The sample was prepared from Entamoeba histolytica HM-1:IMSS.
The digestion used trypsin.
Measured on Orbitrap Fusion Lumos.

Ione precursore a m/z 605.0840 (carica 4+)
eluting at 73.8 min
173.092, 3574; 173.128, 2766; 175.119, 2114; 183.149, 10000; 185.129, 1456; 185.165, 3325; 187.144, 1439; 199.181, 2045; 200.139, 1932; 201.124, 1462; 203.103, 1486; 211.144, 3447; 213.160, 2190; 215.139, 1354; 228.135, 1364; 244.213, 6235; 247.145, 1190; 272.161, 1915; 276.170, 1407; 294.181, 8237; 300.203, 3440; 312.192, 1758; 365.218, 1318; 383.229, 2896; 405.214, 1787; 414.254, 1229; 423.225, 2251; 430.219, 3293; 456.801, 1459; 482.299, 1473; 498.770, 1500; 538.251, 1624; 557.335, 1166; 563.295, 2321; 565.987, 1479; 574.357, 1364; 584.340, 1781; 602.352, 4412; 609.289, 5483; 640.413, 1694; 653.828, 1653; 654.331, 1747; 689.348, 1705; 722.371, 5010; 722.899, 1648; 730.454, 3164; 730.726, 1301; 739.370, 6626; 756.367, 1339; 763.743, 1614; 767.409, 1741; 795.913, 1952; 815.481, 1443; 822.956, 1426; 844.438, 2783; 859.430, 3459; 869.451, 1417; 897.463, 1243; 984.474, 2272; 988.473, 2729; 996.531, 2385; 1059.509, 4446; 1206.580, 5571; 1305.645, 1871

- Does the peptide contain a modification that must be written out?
  No modification to report.

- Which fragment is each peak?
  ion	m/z
y(2) +FK	294.18
y(3) +E	423.23
y(4) +D	538.25
y(5) +A	609.29
y(6) +I	722.37
y(7) +H	859.43
y(7)(2+)	430.22
y(8) +E	988.47
y(9) +A	1059.51
y(10) +F	1206.58
y(11) +V	1305.65
y(13)(2+) +TA	739.37
y(14)(2+) +I	795.91
y(15)(2+) +P	844.44
y(15)(3+)	563.30
y(21)(3+)	763.74
b(6)	602.35
b(8)(2+) +KP	414.25
b(16)(3+)	565.99
y(2)-18	276.17
y(3)-18	405.21
b(6)-18	584.34
a(6)	574.36
internal TA	173.09
internal PI-28	183.15
internal IA	185.13
internal IT-28	187.14
internal TT	203.10
internal PI	211.14
internal IT	215.14
internal VF	247.15
internal TGL	272.16
internal PIT	312.19
internal PITA	383.23
internal PITAV	482.30

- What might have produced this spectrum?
  KTTTGLKPITAVFAEHIADEFK [99%]

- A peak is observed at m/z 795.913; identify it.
  The peak at m/z 795.913 comes from y(14)(2+), that is, the last 14 residues (ITAVFAEHIADEFK), charge 2+.

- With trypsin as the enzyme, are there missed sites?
  It contains 1, located after K1.

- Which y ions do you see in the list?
  y2, y3, y4, y5, y6, y7, y8, y9, y10, y11, y13, y14, y15 and y21.